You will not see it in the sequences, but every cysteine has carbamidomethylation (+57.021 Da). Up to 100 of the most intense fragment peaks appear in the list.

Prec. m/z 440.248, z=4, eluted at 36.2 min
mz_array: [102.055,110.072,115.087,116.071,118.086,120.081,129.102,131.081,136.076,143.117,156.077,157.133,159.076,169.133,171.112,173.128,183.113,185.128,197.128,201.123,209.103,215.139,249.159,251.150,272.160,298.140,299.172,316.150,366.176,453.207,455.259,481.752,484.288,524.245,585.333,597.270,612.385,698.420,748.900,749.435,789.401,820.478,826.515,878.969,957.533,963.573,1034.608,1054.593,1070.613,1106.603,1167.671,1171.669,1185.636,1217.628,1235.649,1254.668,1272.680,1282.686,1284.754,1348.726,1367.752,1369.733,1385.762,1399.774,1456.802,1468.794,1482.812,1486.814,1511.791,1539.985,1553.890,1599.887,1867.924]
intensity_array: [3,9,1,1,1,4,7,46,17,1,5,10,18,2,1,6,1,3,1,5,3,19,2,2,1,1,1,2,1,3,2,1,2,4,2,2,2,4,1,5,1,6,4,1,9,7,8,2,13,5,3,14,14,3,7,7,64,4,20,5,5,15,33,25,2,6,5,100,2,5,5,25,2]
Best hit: SALSDLHAHKLRVDPV [99%]
Modifications: none
Chemical formula: C77H128N24O23
Calculated mass: 1756.9584 Da
Explained intensity: 56%
Bonds covered: 12 of 15
From protein: Hemoglobin subunit alpha (HBA1, P69905)
Position in protein: 82-97
Taxon: Homo sapiens
Peak identities: y1 (118.086) | y2 (215.139) | y5 (585.333) | y6 (698.420) | y7 (826.515) | y8 (963.573) | y9 (1034.608) | y10 (1171.669) | y11 (1284.754) | y12 (1399.774) | y13 (1486.814) | y14 (1599.887) | b2 (159.076) | b3 (272.160) | y2-H2O (197.128) | y13-H2O (1468.794) | a2 (131.081) | int(AL-CO) (157.133) | int(LS-CO) (173.128) | int(LS-H2O) (183.113) | int(AL) (185.128) | int(LS) (201.123) | int(HA) (209.103) | int(LH) (251.150) | int(LSD-H2O) (298.140) | int(LSD) (316.150) | int(DLH) (366.176) | int(SDLH) (453.207) | int(LRVD) (484.288) | immonium H (110.072)

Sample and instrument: Sample: Homo sapiens. Conditions of this sample: material: jejunum biopsy tissue; extract: peptides, guanidine HCl homogenate, acetonitrile precipitation, HLB solid phase extraction, reduced and alkylated. Peptides analyzed as is, no protease digest. Mass spectrometer: Q Exactive.